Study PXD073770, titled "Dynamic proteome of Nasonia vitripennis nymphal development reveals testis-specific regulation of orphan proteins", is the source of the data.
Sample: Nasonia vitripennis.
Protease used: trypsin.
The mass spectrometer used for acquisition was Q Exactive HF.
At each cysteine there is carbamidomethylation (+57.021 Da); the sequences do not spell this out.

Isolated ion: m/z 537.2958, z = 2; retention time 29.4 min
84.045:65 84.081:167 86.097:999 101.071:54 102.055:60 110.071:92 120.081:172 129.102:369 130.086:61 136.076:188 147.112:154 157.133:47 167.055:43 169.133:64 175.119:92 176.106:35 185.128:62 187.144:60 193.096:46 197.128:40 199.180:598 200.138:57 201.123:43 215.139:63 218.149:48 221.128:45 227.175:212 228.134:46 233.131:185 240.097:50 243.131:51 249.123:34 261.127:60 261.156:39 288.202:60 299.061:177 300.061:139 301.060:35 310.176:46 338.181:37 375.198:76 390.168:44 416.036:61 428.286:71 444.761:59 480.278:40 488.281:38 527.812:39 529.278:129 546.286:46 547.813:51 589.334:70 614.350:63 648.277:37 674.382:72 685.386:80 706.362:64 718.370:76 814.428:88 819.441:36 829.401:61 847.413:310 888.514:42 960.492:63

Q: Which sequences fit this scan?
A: IIEETLNNK, probability 99%

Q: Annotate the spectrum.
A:
  147.112 y1
  261.156 y2
  375.198 y3
  488.281 y4
  589.334 y5
  718.370 y6
  847.413 y7
  960.492 y8
  227.175 b2
  129.102 y1-18
  130.086 y1-17
  829.401 y7-18
  199.180 a2
  187.144 int TL-28
  197.128 int TL-18
  200.138 int LN-28
  215.139 int TL
  228.134 int LN
  84.045 immonium E-18
  84.081 immonium K-17
  86.097 immonium L/I
  102.055 immonium E
Apparently also in the isolation window: M[+15.9949]LEAGEPIAK (2+), giving y2 218.149, b2 261.127, b3 390.168, y4 428.286, y6 614.350, y7 685.386, y8 814.428